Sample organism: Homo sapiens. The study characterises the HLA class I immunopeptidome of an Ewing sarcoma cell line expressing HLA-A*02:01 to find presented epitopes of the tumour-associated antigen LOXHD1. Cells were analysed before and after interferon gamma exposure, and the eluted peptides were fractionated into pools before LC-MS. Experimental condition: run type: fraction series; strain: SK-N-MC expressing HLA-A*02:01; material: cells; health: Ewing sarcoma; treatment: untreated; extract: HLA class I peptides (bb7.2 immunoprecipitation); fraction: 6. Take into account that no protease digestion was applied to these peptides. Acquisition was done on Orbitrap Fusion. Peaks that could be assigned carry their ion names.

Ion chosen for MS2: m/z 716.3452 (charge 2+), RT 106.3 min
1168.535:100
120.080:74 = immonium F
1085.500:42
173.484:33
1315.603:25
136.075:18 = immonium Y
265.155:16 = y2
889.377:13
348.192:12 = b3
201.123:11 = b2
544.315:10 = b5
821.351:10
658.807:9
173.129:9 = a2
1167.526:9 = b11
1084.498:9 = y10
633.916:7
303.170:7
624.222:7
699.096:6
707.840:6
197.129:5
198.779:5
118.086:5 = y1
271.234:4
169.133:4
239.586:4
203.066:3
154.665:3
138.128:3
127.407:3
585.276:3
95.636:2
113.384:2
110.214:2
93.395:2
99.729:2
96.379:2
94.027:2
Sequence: SLFPVSDGSNYFV, probable, 90%
Chemical formula: C67H94N14O21 | Theoretical neutral mass: 1430.6718 Da | Precursor error: +2.8 ppm | Share of listed intensity explained: 35% | Cleavages seen: 5 of 12 | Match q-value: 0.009 | Source protein: GPI-anchor transamidase component PIGT (PIGT, Q969N2) | Residues: 494-506 | Protein's organism: Homo sapiens | Neutral mass: 1430.676 Da | Order not fixed by the main ion series: S1-L2, P4-V5, S6-Y11